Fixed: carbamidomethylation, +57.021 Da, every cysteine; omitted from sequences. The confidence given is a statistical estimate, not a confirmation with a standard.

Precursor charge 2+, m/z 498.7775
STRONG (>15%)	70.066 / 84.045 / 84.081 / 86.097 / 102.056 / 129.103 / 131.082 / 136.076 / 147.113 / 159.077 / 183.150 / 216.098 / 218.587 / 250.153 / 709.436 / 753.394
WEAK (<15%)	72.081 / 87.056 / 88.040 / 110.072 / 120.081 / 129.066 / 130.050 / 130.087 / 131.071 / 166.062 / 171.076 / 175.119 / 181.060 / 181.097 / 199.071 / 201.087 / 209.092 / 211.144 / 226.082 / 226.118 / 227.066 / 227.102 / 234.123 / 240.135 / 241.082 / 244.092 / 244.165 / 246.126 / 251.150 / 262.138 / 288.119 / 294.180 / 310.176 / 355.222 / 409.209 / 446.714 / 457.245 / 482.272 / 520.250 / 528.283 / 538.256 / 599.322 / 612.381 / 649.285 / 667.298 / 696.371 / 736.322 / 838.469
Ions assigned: 175.119: y1, 250.153: y4²⁺, 612.381: y5, 709.436: y6, 355.222: y6²⁺, 159.077: b2, 288.119: b3, 482.272: y4-NH3, 131.082: a2, 70.066: imm(P), 84.045: imm(E-H2O), 86.097: imm(L/I), 87.056: imm(N), 102.056: imm(E)
Rank 1: SAEPLPLNR
Certainty: almost certain, 99%
Other contenders: none in contention
Modifications: none; Error: +0.5 ppm; Matched intensity: 50%; Bond coverage: 5 of 8; Residues the ladder does not order: S1-A2, P6-N8
Probably co-isolated: NEGPAAFYK (2+, m/z 498.74): 147.113: y1, 244.092: b2, 310.176: y2, 457.245: y3, 528.283: y4, 599.322: y5, 696.371: y6, 753.394: y7

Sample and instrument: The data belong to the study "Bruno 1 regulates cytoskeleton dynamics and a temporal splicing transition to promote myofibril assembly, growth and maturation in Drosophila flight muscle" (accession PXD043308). Sample organism: Drosophila melanogaster. Digestion of the proteins employed trypsin. MS2 spectra: HCD, acquired on Q Exactive HF.